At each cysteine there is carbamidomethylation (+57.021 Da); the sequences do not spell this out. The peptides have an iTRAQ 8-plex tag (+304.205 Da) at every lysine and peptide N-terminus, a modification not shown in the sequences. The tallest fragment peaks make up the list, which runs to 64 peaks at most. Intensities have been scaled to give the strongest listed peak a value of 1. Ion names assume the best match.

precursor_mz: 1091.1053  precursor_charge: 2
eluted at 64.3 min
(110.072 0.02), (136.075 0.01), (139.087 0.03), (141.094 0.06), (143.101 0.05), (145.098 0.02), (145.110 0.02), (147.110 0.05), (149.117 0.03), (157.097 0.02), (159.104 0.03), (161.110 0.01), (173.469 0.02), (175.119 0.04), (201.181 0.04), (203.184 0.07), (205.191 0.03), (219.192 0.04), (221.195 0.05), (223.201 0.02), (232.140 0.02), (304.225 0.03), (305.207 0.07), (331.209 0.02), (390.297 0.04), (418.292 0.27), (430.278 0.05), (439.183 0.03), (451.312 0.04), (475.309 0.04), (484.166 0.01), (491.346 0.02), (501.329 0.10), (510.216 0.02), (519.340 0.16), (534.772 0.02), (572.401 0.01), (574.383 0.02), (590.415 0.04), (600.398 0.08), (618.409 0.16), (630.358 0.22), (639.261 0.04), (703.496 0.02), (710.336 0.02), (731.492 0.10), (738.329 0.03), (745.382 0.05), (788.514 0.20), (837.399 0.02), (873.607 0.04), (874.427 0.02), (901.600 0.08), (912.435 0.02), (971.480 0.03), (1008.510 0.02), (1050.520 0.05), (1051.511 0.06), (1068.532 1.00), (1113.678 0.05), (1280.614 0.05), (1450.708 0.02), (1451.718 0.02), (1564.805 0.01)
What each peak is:
175.119 → y1
232.140 → y2
331.209 → y3
430.278 → y4
630.358 → y6
745.382 → y7
874.427 → y8
971.480 → y9
1068.532 → y10
534.772 → y10++
1280.614 → y12
1450.708 → y14
418.292 → b1
519.340 → b2
618.409 → b3
731.492 → b4
788.514 → b5
901.600 → b6
1113.678 → b8
1050.520 → y10-H2O
1051.511 → y10-NH3
501.329 → b2-H2O
600.398 → b3-H2O
390.297 → a1
491.346 → a2
590.415 → a3
703.496 → a4
873.607 → a6
157.097 → internal VG
439.183 → internal DPPE
510.216 → internal PPEDA
639.261 → internal PPEDAE
1451.718 → y14 13C
Rank 1: LTVLGLPDPPEDAEVVGR 99%
Modifications: only the fixed ones
Mass error: -1.6 ppm
Matched intensity: 76%
Cleavages seen: 15 of 17
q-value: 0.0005

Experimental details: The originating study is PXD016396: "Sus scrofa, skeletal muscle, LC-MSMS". Taxonomy: Sus scrofa domesticus. Experimental condition: run type: fraction series; strain: Duroc x Landrace x Large White crossbred; material: longissimus dorsi skeletal muscle; multiplexed diets: control (1.31% lysine), lysine deficiency (0.83% lysine), lysine rescue, pooled reference; fraction: 14. Protein digestion was performed with trypsin. Mass spectrometer Orbitrap Fusion, fragmentation HCD.